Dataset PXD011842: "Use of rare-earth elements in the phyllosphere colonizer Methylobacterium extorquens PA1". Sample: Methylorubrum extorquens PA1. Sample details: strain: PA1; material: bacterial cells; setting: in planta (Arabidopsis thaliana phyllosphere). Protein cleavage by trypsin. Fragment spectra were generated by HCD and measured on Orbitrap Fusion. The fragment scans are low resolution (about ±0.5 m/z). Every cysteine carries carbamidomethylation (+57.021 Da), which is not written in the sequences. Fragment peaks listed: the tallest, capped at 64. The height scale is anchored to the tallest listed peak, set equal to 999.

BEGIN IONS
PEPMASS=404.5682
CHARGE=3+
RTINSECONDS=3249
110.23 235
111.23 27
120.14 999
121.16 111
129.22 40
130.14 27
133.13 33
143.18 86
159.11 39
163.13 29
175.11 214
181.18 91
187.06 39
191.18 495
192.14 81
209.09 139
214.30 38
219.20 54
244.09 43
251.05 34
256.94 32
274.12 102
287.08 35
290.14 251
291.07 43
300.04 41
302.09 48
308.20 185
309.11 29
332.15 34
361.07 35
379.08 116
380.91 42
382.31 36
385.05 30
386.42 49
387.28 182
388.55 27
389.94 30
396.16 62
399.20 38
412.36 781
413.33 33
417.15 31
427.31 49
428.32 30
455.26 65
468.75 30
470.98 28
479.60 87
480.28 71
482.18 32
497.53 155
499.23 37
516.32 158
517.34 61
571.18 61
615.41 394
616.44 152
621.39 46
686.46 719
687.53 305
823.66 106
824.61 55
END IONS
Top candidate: AFGLHAVELVR, 99%
Theoretical neutral mass: 1210.6822 Da | Explained intensity: 67% | Cleavages seen: 9 of 10 | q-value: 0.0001 | Organism: Methylorubrum extorquens
Ion assignments: [(120.14, "imm(F)"), (175.11, "y1"), (191.18, "a2"), (219.20, "b2"), (274.12, "y2"), (290.14, "b6-H2O++"), (308.20, "y5++"), (387.28, "y3"), (412.36, "y7++"), (468.75, "y8++"), (497.53, "y9++"), (516.32, "y4"), (517.34, "y4 13C"), (615.41, "y5"), (616.44, "y5 13C"), (686.46, "y6"), (687.53, "y6 13C")]